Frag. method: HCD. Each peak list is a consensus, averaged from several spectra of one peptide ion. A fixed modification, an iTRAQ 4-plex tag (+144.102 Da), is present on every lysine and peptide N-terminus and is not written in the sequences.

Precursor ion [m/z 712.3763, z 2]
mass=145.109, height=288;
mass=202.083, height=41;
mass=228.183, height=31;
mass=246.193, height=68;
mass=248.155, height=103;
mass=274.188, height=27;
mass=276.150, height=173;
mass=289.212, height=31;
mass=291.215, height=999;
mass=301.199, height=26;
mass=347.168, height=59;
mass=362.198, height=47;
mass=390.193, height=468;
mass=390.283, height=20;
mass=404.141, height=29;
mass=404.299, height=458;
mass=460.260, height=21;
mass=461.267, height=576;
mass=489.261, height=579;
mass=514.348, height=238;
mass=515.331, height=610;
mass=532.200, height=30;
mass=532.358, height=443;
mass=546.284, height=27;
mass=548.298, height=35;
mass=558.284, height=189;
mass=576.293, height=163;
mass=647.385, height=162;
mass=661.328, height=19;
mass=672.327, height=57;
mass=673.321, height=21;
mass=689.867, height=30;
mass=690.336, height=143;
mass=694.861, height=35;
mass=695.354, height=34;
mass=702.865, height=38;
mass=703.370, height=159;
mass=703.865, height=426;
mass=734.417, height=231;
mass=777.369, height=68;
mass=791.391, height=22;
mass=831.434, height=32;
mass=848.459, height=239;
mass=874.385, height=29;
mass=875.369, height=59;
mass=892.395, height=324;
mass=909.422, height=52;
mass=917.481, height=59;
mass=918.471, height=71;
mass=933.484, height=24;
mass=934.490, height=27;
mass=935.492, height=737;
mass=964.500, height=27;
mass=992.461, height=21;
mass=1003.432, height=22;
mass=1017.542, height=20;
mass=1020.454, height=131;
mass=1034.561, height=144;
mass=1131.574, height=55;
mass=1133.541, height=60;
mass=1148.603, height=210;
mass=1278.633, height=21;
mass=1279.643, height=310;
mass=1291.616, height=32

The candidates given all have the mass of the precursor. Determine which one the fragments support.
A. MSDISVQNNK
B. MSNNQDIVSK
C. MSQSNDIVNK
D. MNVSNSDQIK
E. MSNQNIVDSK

MNVSNSDQIK, candidate D. Compare the matched b and y ions: 6 for A, 4 for B, 5 for C, 18 for D and 4 for E.

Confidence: high, 99%
Peak labels:
* 145.109 = tag ion
* 202.083 = internal-SN
* 248.155 = a1
* 274.188 = y1-NH3
* 276.150 = b1
* 291.215 = y1
* 362.198 = a2
* 390.193 = b2
* 404.141 = internal-SNSD
* 404.299 = y2
* 461.267 = a3
* 489.261 = b3
* 514.348 = y3-H2O
* 515.331 = y3-NH3
* 532.358 = y3
* 548.298 = a4
* 558.284 = b4-H2O
* 576.293 = b4
* 647.385 = y4
* 672.327 = b5-H2O
* 673.321 = b5-H2O 13C
* 690.336 = b5
* 703.370 = prec-H2O(2+)
* 703.865 = prec-NH3(2+)
* 734.417 = y5
* 777.369 = b6
* 831.434 = y6-NH3
* 848.459 = y6
* 874.385 = b7-H2O
* 875.369 = b7-NH3
* 892.395 = b7
* 917.481 = y7-H2O
* 918.471 = y7-NH3
* 935.492 = y7
* 992.461 = a8
* 1003.432 = b8-NH3
* 1017.542 = y8-NH3
* 1020.454 = b8
* 1034.561 = y8
* 1131.574 = y9-NH3
* 1133.541 = b9
* 1148.603 = y9